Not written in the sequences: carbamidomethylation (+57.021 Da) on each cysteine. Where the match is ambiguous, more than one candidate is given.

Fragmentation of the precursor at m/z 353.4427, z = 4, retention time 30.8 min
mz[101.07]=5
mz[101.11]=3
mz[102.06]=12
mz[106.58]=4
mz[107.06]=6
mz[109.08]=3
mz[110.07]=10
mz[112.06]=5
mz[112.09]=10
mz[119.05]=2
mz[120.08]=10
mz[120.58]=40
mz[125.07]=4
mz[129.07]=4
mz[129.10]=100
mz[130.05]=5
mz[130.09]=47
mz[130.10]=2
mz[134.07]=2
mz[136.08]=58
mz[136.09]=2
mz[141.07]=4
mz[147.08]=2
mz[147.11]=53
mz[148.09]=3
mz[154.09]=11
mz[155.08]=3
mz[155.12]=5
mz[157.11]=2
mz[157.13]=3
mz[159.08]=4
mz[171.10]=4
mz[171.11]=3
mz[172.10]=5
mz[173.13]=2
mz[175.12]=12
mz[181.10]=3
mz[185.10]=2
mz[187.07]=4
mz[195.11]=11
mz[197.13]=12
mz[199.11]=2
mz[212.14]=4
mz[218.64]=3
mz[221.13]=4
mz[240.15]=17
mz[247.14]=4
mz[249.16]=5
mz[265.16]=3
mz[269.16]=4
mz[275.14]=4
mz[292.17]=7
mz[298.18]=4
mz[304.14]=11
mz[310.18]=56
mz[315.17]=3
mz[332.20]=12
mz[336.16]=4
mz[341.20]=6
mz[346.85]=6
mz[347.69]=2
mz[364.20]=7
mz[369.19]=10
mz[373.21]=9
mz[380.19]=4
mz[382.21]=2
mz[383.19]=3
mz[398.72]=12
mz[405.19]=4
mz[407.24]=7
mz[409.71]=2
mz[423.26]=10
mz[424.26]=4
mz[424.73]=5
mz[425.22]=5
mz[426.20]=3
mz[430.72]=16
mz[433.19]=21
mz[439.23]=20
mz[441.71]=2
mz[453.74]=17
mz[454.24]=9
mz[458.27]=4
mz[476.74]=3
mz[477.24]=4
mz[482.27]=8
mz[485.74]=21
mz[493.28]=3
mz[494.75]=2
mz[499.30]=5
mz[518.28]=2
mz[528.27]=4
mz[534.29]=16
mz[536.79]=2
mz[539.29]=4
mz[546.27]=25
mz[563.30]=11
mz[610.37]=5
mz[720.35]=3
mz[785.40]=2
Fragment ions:
y1: 147.11
y2: 310.18
y3: 423.26
y3^2: 212.14
b2: 304.14
b3: 433.19
b4: 546.27
b6^2: 373.21
b7^2: 430.72
b8^2: 494.75
y1-18: 129.10
y1-17: 130.09
y2-18: 292.17
y2-17^2: 147.08
y4-17: 534.29
y6-17: 720.35
y7-17^2: 424.73
b2-64: 240.15
b3-64: 369.19
b4-64: 482.27
b5-64: 610.37
b6-18^2: 364.20
b8-18^2: 485.74
a3: 405.19
a4: 518.28
internal AD-28: 159.08
internal AD: 187.07
internal KAD: 315.17
Q immonium: 101.07
K immonium: 101.11
E immonium: 102.06
R-17 immonium: 112.09
Y immonium: 136.08
Sequence: RM(+15.99)ELKADQLYK (99%)
PTMs: oxidation on M2
Elemental formula: C61H103N17O19S
Theoretical neutral mass: 1409.7337 Da
Matched intensity: 60%
Bond coverage: 8 of 10

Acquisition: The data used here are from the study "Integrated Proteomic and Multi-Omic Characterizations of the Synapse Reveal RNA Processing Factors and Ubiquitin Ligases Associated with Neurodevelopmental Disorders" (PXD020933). Species in the dataset: Homo sapiens and Mus musculus. For digestion, trypsin was used. The spectra come from Q Exactive, and fragmentation was by HCD.